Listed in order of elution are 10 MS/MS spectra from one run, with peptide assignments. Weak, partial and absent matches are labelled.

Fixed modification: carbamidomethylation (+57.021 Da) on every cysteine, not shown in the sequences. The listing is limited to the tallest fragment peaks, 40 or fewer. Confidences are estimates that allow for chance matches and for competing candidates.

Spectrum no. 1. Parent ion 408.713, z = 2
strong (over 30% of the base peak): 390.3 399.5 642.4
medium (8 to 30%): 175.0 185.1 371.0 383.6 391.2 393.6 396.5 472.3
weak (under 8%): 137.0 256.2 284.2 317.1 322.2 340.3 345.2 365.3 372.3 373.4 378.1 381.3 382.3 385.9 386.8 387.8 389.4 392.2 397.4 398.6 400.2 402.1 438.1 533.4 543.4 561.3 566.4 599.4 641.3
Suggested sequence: SSGLTDTK(+8)
Match probability: 99%
Other candidates: -
Calculated mass: 815.4116 Da
Protein match: Glucose-6-phosphate 1-dehydrogenase (zwf, A0A0H3KGM7)
Observed mass: 815.411 Da
Matched peaks: 175.0 [b2], 256.2 [y2], 345.2 [b4], 365.3 [y7++], 399.5 [p-H2O++], 472.3 [y4], 561.3 [b6], 642.4 [y6]

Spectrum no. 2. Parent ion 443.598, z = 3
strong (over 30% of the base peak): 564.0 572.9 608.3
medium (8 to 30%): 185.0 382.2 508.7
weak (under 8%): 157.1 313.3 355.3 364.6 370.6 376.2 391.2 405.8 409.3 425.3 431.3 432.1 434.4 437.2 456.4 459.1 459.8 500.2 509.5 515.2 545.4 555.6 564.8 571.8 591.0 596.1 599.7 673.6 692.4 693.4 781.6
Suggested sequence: IAQVK(+8)PNNTGIR(+10)
Match probability: 99%
Other candidates: -
Calculated mass: 1327.7691 Da
Observed mass: 1327.772 Da
Matched peaks: 185.0 [y1 or b2], 313.3 [b3], 382.2 [y7-H2O++ or y10+++], 459.1 [y8++], 508.7 [y9++], 564.0 [b11-H2O++ or y10-H2O++], 572.9 [y10++ or b11++], 608.3 [y11++]

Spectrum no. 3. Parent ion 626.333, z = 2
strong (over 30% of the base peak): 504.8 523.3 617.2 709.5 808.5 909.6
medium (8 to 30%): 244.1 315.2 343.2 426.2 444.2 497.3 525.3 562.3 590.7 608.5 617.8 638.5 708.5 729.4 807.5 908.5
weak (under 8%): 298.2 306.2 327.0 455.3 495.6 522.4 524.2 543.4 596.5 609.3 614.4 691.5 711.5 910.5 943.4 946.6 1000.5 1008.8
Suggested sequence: AGDVTVADTMK(+8)K(+8)
Match probability: 99%
Other candidates: -
Calculated mass: 1250.6511 Da
Protein match: Foldase protein PrsA (prsA, A6QI23)
Observed mass: 1250.651 Da
Matched peaks: 244.1 [b3], 315.2 [a4], 343.2 [b4], 426.2 [b5-H2O], 444.2 [b5], 455.3 [y8++], 504.8 [y9++], 523.3 [y4], 524.2 [y4 M+1], 525.3 [b6-H2O], 543.4 [b6], 562.3 [y10++], 590.7 [y11++], 596.5 [b7-H2O], 614.4 [b7], 617.2 [p-H2O++], 638.5 [y5], 691.5 [y6-H2O], 709.5 [y6], 711.5 [b8-H2O], 729.4 [b8], 808.5 [y7], 909.6 [y8], 910.5 [y8 M+1], 943.4 [b10-H2O], 1008.8 [y9]

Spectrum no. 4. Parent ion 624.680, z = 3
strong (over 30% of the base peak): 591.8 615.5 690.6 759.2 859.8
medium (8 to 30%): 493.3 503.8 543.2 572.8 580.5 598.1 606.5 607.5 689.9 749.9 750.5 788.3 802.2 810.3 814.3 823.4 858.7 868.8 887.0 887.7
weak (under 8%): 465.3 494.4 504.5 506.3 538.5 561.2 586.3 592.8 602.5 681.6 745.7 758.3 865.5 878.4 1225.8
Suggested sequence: VGAQHPQYVVR(+10)PFIDK(+8)
Match probability: 99%
Other candidates: -
Calculated mass: 1871.0173 Da
Protein match: N-acetylglucosamine-6-phosphate deacetylase (nagA, A0A0H3K7G5)
Observed mass: 1871.018 Da
Matched peaks: 465.3 [a5], 493.3 [b5], 494.4 [b5 M+1], 572.8 [y14+++], 591.8 [y15+++], 681.6 [y11-H2O++], 690.6 [y11++], 745.7 [b13++], 759.2 [y12++], 802.2 [b14++], 823.4 [y13++], 858.7 [y14++], 859.8 [b15++], 887.0 [y15++]

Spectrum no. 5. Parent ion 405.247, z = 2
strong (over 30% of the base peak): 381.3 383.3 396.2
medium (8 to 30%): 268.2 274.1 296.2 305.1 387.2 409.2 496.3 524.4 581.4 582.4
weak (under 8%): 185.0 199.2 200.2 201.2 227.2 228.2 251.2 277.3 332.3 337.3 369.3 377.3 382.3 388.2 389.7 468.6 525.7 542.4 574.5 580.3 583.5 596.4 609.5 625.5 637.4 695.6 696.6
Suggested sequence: EALIDLK(+8)
Match probability: 99%
Other candidates: -
Calculated mass: 808.4786 Da
Protein match: Haloacid dehalogenase-like hydrolase (NWMN_0517, A0A0H3K6G3)
Observed mass: 808.479 Da
Matched peaks: 201.2 [b2], 251.2 [y2-NH3], 268.2 [y2], 296.2 [b3-H2O], 305.1 [y5++], 383.3 [y3], 396.2 [p-H2O++], 409.2 [b4-H2O], 496.3 [y4], 524.4 [b5-H2O], 542.4 [b5], 609.5 [y5], 637.4 [b6-H2O]

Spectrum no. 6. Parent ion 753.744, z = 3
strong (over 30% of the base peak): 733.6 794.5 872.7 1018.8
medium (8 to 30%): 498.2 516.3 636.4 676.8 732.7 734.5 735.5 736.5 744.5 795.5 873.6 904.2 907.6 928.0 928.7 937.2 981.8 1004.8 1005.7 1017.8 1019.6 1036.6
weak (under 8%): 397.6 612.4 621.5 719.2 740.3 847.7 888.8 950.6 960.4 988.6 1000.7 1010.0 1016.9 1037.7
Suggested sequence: SK(+8)YEPLFDK(+8)VELPNGVELR(+10)
Match probability: 99%
Other candidates: -
Calculated mass: 2258.2157 Da
Protein match: NADH-dependent flavin oxidoreductase (NWMN_0826, A0A0H3KBS1)
Observed mass: 2258.210 Da
Matched peaks: 498.2 [b4-H2O], 516.3 [b4], 612.4 [b10++], 636.4 [y11++], 676.8 [b11++], 733.6 [b12++], 794.5 [y7], 795.5 [y7 M+1], 872.7 [y15++], 907.6 [y8], 937.2 [y16++], 981.8 [b17++], 988.6 [b8], 1018.8 [y17++], 1036.6 [y9], 1037.7 [y9 M+1]

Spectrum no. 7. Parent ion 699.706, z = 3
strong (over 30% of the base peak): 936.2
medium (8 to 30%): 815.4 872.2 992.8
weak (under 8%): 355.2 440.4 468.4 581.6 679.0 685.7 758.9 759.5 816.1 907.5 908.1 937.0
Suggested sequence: ILGAILFEQTMDR(+10)EVESK(+8)
Match probability: 90%
Other candidates: -
Calculated mass: 2096.0943 Da
Protein match: Fructose-bisphosphate aldolase class 1 (fda, A6QK93)
Observed mass: 2096.096 Da
Matched peaks: 468.4 [b5], 758.9 [y12++], 815.4 [y13++], 872.2 [y14++], 936.2 [y16++], 992.8 [y17++]

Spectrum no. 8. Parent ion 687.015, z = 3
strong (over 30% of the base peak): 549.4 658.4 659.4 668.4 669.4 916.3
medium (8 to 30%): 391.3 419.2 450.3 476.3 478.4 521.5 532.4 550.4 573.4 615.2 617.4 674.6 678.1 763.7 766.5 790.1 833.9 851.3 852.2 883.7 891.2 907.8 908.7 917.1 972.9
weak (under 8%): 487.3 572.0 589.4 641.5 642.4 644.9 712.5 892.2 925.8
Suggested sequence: NFQPMNANFGLLPSLETR(+10)
Match probability: 40%
Other candidates: -
Observed mass: 2058.023 Da
Matched peaks: 487.3 [b4], 572.0 [y10++], 615.2 [y5], 674.6 [b12++], 766.5 [b14++], 972.9 [y17++]

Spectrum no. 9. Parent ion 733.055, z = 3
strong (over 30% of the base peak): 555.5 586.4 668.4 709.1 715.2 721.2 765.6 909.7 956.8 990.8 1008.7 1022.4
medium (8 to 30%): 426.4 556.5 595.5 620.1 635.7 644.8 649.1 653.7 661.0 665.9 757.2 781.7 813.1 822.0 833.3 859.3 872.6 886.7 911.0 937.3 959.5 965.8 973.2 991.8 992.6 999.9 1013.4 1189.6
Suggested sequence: QAPAFDELSTEVQILETGIK(+8)
Match probability: 90%
Other candidates: -
Calculated mass: 2196.1405 Da
Protein match: ATP synthase subunit beta (atpD, A6QIU7)
Observed mass: 2196.143 Da
Matched peaks: 426.4 [y4], 555.5 [y5], 556.5 [y5 M+1], 586.4 [b11-H2O++], 595.5 [b11++], 620.1 [y11++], 644.8 [b12++], 668.4 [y6], 709.1 [b13++], 765.6 [b14++], 781.7 [y7], 813.1 [b15-H2O++], 822.0 [b15++], 833.3 [y15-H2O++], 872.6 [b8], 886.7 [b16++], 909.7 [y8], 937.3 [b17++], 956.8 [b18-H2O++], 959.5 [b9], 965.8 [b18++], 999.9 [y18++], 1008.7 [y9], 1022.4 [b19++], 1189.6 [b11]

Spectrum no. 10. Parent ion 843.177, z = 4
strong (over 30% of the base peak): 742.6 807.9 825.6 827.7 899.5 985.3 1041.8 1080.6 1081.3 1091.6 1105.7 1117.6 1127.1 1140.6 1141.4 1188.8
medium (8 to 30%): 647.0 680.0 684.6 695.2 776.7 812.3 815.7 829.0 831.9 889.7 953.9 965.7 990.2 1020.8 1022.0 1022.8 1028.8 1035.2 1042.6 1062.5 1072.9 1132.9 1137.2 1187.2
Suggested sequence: IK(+8)DIYESMEEIADK(+8)CQIVANNFETIIMK(+8)
Match probability: 90%
Other candidates: -
Calculated mass: 3368.6768 Da
Protein match: Uncharacterized protein (NWMN_0632, A0A0H3K7D8)
Observed mass: 3368.679 Da
Matched peaks: 742.6 [y6], 889.7 [y7], 953.9 [b24+++], 1072.9 [b27+++], 1091.6 [b18++], 1117.6 [b9 or y9], 1127.1 [y19++ or b19++], 1188.8 [y10]

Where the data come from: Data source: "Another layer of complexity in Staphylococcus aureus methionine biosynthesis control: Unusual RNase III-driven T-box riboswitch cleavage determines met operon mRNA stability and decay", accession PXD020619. Origin (species): Staphylococcus aureus subsp. aureus str. Newman. Protease used: trypsin. Peptide fragmentation: CID. Low-resolution MS/MS; allow 0.5 m/z on fragment masses.